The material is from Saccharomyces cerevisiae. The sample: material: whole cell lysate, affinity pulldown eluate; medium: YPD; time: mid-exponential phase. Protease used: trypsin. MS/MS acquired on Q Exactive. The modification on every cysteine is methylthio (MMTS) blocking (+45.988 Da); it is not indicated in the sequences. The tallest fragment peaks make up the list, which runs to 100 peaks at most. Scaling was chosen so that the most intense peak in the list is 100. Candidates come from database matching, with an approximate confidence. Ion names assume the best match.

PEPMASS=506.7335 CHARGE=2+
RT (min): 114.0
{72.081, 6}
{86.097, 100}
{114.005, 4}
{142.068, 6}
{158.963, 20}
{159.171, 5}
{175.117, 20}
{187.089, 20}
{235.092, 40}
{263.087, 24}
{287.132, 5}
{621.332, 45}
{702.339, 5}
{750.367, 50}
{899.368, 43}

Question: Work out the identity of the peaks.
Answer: y1 +R (175.12) | y5 (621.33) | y6 +E (750.37) | y7 +C (899.37) | b2 +LC (263.09) | y2-NH3 (287.13) | a2 (235.09) | imm L/I (86.10)

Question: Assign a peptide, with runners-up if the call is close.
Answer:
- LCELGFER, confident, 99%

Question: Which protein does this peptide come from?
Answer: UV excision repair protein RAD23 (RAD23, P32628), residues 364 to 371.

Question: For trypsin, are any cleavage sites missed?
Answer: Zero.